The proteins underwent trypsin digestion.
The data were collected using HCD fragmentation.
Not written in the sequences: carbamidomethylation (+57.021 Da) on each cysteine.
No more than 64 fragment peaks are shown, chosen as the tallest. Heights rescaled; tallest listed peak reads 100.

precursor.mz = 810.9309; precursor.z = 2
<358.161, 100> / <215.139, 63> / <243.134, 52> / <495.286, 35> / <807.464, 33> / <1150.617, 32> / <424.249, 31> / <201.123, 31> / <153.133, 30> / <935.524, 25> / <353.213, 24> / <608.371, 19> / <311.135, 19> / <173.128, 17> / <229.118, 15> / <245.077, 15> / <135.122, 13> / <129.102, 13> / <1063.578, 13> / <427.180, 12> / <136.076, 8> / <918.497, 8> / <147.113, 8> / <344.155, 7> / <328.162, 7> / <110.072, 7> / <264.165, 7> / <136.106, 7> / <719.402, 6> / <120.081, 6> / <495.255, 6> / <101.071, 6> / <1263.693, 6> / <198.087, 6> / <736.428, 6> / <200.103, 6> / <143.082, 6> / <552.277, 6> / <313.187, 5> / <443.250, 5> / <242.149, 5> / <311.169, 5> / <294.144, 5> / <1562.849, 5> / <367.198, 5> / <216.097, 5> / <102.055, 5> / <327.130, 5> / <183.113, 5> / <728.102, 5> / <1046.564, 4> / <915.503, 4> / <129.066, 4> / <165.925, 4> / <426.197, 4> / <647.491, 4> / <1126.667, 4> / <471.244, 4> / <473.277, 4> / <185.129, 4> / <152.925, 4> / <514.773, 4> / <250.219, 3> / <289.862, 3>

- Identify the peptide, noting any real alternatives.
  {"IEDLSQQAQLAAAEK[Label:13C(6)]": 0.99}

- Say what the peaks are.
  358.161 -> b3 | 215.139 -> a2 | 243.134 -> b2 | 495.286 -> y5 | 807.464 -> y8 | 1150.617 -> y11 | 424.249 -> y4 | 201.123 -> LS internal | 153.133 -> y1 | 935.524 -> y9 | 353.213 -> y3 | 608.371 -> y6 | 173.128 -> LS-CO internal | 229.118 -> DL internal | 245.077 -> ED internal | 135.122 -> y1-H2O | 1063.578 -> y10 | 918.497 -> y9-NH3 | 344.155 -> SQQ internal | 328.162 -> QQA internal | 264.165 -> y2-H2O | 136.106 -> y1-NH3 | 719.402 -> y7-NH3 | 101.071 -> immonium Q | 1263.693 -> y12 | 198.087 -> SQ-H2O internal | 736.428 -> y7 | 200.103 -> QA internal | 143.082 -> AA internal | 313.187 -> AQL internal | 443.250 -> a4 | 242.149 -> QL internal | 216.097 -> SQ internal | 102.055 -> immonium E | 183.113 -> LS-H2O internal | 1046.564 -> y10-NH3 | 471.244 -> b4 | 185.129 -> LA internal

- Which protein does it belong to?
  Nascent polypeptide-associated complex subunit alpha (Naca, Q60817), residues 128 to 142.